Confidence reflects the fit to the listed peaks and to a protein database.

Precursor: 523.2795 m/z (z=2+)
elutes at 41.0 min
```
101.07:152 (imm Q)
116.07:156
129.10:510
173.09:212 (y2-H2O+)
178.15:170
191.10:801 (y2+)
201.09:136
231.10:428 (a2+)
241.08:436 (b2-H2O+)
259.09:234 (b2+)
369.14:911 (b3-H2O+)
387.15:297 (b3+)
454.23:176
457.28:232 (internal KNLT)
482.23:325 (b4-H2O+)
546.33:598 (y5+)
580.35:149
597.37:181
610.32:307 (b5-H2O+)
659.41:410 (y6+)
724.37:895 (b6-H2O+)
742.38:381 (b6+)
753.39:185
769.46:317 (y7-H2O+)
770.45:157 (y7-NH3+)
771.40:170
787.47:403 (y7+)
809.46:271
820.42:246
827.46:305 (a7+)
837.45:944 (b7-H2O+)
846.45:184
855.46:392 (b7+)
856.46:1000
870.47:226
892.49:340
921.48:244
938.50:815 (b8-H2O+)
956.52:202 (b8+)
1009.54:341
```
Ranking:
1) EEQIKNLTA (prob. 0.99)
PTMs: none; Calculated monoisotopic mass: 1044.5451 Da; Explained intensity: 68%; Protein match: Protein AF-10 (MLLT10, P55197); Taxon: Homo sapiens; Measured neutral mass: 1044.544 Da; Residues whose order the peaks leave open: K5-N6

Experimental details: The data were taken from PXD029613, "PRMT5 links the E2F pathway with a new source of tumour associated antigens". The sample under study is from Homo sapiens. The sample: strain: HCT116; material: colon cancer cells. Digestion: none; peptides measured without protease treatment. For these measurements the instrument was Orbitrap Fusion Lumos.